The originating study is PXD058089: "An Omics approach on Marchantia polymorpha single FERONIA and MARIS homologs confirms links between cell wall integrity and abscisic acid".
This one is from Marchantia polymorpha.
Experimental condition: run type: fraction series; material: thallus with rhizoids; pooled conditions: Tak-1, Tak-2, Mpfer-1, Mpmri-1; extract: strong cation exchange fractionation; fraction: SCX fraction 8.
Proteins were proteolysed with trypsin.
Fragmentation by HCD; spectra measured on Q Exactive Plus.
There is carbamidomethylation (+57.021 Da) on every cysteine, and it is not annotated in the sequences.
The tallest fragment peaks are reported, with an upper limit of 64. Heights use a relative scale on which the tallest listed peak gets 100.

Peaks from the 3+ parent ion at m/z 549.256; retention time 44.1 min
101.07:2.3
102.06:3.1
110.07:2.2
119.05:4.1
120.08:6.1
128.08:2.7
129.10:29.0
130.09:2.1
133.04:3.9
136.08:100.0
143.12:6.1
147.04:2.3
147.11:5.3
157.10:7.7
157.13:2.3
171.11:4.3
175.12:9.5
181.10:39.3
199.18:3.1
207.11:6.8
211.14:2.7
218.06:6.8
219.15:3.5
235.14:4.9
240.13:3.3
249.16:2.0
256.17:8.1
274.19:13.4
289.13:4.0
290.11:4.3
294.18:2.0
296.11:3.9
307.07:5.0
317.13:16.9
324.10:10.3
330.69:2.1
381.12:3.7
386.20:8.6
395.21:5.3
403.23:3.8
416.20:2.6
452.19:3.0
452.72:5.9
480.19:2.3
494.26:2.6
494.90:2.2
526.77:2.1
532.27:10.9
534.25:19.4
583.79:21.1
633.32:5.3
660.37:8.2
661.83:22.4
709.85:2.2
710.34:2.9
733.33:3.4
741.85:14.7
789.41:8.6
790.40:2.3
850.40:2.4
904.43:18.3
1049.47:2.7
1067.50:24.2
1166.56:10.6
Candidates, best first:
1) YCGVVYDEKEEVR: 0.99
Mods: only the fixed ones; Chemical formula: C71H108N18O25S; Bond coverage: 12 of 12; Protein match: 3'-5' exonuclease domain-containing protein (MARPO_0072s0029, A0A2R6WN62); Species: Marchantia polymorpha; Precursor neutral mass: 1644.746 Da
Peak identities: 175.12 y1; 274.19 y2; 403.23 y3; 532.27 y4; 660.37 y5; 330.69 y5++; 789.41 y6; 395.21 y6++; 904.43 y7; 452.72 y7++; 1067.50 y8; 534.25 y8++; 1166.56 y9; 583.79 y9++; 633.32 y10++; 661.83 y11++; 741.85 y12++; 494.90 y12+++; 324.10 b2; 381.12 b3; 480.19 b4; 386.20 y3-NH3; 733.33 y12-NH3++; 296.11 a2; 452.19 a4; 129.10 internal GV-CO; 157.10 internal GV; 218.06 internal CG; 256.17 internal GVV; 317.13 internal CGV; 416.20 internal CGVV; 102.06 immonium E; 133.04 immonium C(cam); 136.08 immonium Y